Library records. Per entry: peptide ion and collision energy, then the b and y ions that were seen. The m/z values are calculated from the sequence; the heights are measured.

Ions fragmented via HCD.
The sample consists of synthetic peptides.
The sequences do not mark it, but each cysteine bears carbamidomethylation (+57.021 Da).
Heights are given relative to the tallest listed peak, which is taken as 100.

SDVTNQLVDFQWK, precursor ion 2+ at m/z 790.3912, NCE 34
147.1128=35 <y1>
203.0663=43 <b2>
302.1347=37 <b3>
333.1921=100 <y2>
403.1823=27 <b4>
461.2507=21 <y3>
517.2253=12 <b5>
608.3191=59 <y4>
645.2839=13 <b6>
723.3461=96 <y5>
758.3679=17 <b7>
822.4145=87 <y6>
935.4985=68 <y7>
1063.5571=21 <y8>
1177.6000=34 <y9>
1278.6477=31 <y10>

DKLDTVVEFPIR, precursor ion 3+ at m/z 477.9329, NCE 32
175.1190=76 <y1>
193.1315=29 <y3++>
244.1292=8 <b2>
266.6657=3 <y4++>
287.1476=3 <b5++>
288.2030=11 <y2>
336.6818=1 <b6++>
385.2558=85 <y3>
386.2160=3 <b7++>
472.2402=16 <b4>
524.2715=1 <b9++>
532.3242=96 <y4>
538.2928=1 <y9++>
573.2878=21 <b5>
629.3399=1 <b11++>
658.8823=2 <y11++>
661.3668=100 <y5>
672.3563=60 <b6>
760.4352=49 <y6>
771.4247=28 <b7>
859.5036=2 <y7>
900.4673=5 <b8>
1047.5356=2 <b9>

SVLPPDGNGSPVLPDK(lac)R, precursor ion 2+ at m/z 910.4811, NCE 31
175.1190=18 <y1>
187.1077=14 <b2>
300.1918=4 <b3>
375.2350=33 <y2>
494.2973=1 <b5>
587.3148=13 <y4>
666.3457=1 <b7>
700.3988=4 <y5>
712.3624=1 <y13++>
760.8888=100 <y14++>
799.4672=1 <y6>
817.4308=2 <y15++>
837.4101=4 <b9>
896.5200=15 <y7>
983.5520=1 <y8>
1021.4949=2 <b11>
1040.5735=3 <y9>
1211.6378=3 <y11>
1233.6473=2 <b13>
1423.7175=5 <y13>
1520.7704=3 <y14>